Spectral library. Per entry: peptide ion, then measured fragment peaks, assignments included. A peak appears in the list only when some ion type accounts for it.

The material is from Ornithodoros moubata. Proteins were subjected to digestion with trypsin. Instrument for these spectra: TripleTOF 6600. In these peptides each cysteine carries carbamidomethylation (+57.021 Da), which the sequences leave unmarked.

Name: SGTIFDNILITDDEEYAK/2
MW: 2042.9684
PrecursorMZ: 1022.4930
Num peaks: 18
120.081 24 immonium F
127.045 9 b2-H2O
147.113 9 y1
228.100 9 b3-H2O
235.105 9 int. YA
246.102 12 b3
381.222 6 y3
506.259 9 b5
718.311 11 b7-NH3
820.412 9 a8
831.394 18 b8-NH3
848.412 24 b8
869.347 12 y7
961.469 23 b9
970.415 60 y8
1083.479 42 y9
1196.570 100 y10
1309.632 10 y11
Chance of being right: 99%

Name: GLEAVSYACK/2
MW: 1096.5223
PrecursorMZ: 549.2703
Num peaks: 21
136.073 6 immonium Y
143.120 77 a2
147.117 12 y1
171.113 62 b2
172.113 3 b2 13C
201.089 10 int. EA
282.143 9 b3-H2O
289.135 7 y2-H2O
290.116 7 y2-NH3
300.160 32 b3
307.154 36 y2
308.152 6 y2 13C
322.142 10 int. SYA
371.197 31 b4
378.180 35 y3
379.190 6 y3 13C
541.246 17 y4
628.278 100 y5
727.342 28 y6
798.369 32 y7
909.419 3 y8-H2O
Chance of being right: 99%